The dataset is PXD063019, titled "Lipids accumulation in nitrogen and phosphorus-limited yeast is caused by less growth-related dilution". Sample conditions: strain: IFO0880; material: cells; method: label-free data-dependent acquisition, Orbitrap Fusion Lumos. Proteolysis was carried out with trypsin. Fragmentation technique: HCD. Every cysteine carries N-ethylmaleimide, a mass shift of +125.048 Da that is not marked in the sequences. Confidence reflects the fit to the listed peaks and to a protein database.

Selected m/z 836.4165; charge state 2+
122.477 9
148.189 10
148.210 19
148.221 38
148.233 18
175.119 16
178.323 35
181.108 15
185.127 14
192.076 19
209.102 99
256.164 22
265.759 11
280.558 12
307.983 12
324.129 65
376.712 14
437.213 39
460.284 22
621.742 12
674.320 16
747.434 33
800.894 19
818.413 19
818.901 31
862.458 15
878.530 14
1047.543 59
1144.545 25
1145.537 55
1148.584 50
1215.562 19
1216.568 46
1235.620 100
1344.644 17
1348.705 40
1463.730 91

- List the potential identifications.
  AHDLSTGQDTSVVSVR [99%]

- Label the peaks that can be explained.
  175.119 y1
460.284 y4
747.434 y7
862.458 y8
1047.543 y10
1148.584 y11
1235.620 y12
1348.705 y13
1463.730 y14
800.894 y15^2+
209.102 b2
324.129 b3
437.213 b4
181.108 a2

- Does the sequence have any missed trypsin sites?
  No missed sites.

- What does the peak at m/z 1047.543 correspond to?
  Assignment for m/z 1047.543: y10, i.e. the last 10 residues (GQDTSVVSVR), charge 1+.

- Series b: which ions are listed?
  b2, b3 and b4.

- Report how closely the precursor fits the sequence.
  With a calculated m/z of 836.4185, the error comes to -2.3 ppm.